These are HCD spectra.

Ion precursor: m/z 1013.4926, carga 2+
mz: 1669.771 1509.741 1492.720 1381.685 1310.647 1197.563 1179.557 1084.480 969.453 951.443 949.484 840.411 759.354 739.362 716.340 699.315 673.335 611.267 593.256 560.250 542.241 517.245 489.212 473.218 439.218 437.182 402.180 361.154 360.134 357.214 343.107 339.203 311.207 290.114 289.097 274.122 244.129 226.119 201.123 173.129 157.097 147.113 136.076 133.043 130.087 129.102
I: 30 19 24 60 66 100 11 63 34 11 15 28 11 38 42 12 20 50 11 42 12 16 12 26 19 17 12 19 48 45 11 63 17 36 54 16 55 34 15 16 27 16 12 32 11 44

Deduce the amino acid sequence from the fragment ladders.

In neutral form, the 2+ precursor at m/z 1013.4926 has a mass of 2024.971 Da.

For the y series, read from the C-terminus and start from water plus a proton (19.018):
y1 147.113: +128.095 = K
y3 439.218: +292.105 = tentatively E + Y, order unknown
y5 611.267: +172.049 = tentatively D + G, order unknown
y6 739.362: +128.095 = K
y7 840.411: +101.049 = T
y8 969.453: +129.042 = E
y9 1084.480: +115.027 = D
y10 1197.563: +113.083 = L/I
y11 1310.647: +113.084 = L/I
y12 1381.685: +71.038 = A
y13 1509.741: +128.056 = Q
y14 1669.771: +160.030 = C(+57.02)
Intact peptide (MH+) less the final y ion: 356.21 = a gap, not read here

Series: b; read from: N-terminus; start: a proton (1.007):
b? 157.097: +156.090 = tentatively R, or G + V, order unknown
b? 244.129: +87.032 = S
b? 357.214: +113.085 = L/I
b? 517.245: +160.031 = C(+57.02)
b? 716.340: +199.095 = tentatively A + Q, order unknown

Result: <gap 156.090>SLC(+57.02)QALLDETK<gap 172.049><gap 292.105>K, incomplete where a mass is shown. Read L as L or I.

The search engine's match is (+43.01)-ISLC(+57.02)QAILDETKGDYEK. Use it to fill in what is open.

- (+43.01)-I: calculated 156.090, observed 156.090
- GD: calculated 172.048, observed 172.049
- YE: calculated 292.106, observed 292.105
The whole peptide comes to 2024.972 Da, against 2024.971 measured.

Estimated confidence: very strong
Annotated peaks:
a1 129.102
y1-NH3 130.087
imm. C(cam) 133.043
imm. Y 136.076
y1 147.113
b1 157.097
internal SL-CO 173.129
internal SL 201.123
b2-H2O 226.119
b2 244.129
internal LC(+57.02) 274.122
internal C(+57.02)Q 289.097
b3-H2O 339.203
b3 357.214
internal C(+57.02)QA 360.134
internal SLC(+57.02) 361.154
internal LC(+57.02)Q 402.180
y3 439.218
internal LC(+57.02)QA 473.218
internal SLC(+57.02)Q 489.212
b4 517.245
y5-H2O 593.256
y5 611.267
b6-NH3 699.315
b6 716.340
y6 739.362
y7 840.411
y8-H2O 951.443
y8 969.453
y9 1084.480
y10-H2O 1179.557
y10 1197.563
y11 1310.647
y12 1381.685
y13-NH3 1492.720
y13 1509.741
y14 1669.771